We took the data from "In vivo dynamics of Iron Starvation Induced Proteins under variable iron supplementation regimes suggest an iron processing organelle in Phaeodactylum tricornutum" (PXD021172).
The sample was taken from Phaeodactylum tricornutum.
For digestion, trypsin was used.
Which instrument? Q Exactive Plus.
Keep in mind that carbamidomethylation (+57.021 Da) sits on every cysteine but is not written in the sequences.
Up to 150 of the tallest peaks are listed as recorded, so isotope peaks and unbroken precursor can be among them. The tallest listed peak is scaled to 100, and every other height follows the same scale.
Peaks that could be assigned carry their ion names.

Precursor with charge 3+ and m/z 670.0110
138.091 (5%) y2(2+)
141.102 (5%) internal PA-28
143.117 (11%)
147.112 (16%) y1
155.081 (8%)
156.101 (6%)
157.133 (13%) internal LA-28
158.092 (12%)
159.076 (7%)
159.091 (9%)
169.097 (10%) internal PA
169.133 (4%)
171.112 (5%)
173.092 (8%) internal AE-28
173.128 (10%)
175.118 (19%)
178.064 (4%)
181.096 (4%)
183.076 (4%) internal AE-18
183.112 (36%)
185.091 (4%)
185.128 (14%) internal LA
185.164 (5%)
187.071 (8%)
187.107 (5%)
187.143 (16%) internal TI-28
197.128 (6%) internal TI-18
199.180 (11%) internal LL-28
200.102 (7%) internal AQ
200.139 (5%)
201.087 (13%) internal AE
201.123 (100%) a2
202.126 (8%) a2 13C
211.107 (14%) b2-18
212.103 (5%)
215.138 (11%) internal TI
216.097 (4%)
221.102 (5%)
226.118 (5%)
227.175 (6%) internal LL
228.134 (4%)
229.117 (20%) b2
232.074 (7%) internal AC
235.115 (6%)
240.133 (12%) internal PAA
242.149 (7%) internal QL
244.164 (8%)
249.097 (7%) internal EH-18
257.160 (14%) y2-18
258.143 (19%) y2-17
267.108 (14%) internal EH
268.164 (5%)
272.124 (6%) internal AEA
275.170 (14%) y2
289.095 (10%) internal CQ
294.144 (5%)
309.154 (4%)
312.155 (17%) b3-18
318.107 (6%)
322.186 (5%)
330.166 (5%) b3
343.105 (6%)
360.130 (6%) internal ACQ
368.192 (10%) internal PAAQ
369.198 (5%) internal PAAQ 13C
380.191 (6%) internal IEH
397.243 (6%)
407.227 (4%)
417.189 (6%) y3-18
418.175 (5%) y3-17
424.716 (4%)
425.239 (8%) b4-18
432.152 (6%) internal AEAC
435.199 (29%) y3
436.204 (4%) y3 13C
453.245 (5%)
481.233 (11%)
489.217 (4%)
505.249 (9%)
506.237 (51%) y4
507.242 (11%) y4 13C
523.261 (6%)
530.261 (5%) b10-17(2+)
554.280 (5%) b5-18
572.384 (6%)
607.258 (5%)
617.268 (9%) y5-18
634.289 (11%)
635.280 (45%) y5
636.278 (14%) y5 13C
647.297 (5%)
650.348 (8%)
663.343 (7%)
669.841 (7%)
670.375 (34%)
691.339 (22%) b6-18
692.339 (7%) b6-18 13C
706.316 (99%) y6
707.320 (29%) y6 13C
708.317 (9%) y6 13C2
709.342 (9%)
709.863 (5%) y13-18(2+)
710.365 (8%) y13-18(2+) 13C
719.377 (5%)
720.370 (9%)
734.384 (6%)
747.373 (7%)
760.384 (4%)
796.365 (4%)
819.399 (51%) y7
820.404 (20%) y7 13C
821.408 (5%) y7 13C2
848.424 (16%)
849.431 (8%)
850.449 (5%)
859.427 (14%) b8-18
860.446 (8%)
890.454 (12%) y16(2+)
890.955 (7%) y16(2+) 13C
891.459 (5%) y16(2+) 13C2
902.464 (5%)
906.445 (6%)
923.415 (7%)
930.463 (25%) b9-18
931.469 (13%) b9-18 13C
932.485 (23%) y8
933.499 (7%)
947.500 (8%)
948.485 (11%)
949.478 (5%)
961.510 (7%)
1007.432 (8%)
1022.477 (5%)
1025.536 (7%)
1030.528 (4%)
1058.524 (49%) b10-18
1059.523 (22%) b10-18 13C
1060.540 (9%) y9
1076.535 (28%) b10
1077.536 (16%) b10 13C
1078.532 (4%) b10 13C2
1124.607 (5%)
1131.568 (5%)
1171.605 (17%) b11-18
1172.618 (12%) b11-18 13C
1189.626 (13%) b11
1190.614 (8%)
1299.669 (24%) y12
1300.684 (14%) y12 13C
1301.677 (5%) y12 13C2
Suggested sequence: EVTIEHPAAQLLAEACQK (0.99)
Formula: C86H142N24O29S
Calculated mass: 2007.0095 Da
Error: +0.8 ppm
Intensity explained: 69%
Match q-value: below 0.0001
From protein: CCT-theta (PTTT1_LOCUS34590, A0A8J9S9C1)
Organism: Phaeodactylum tricornutum
Precursor neutral mass: 2007.011 Da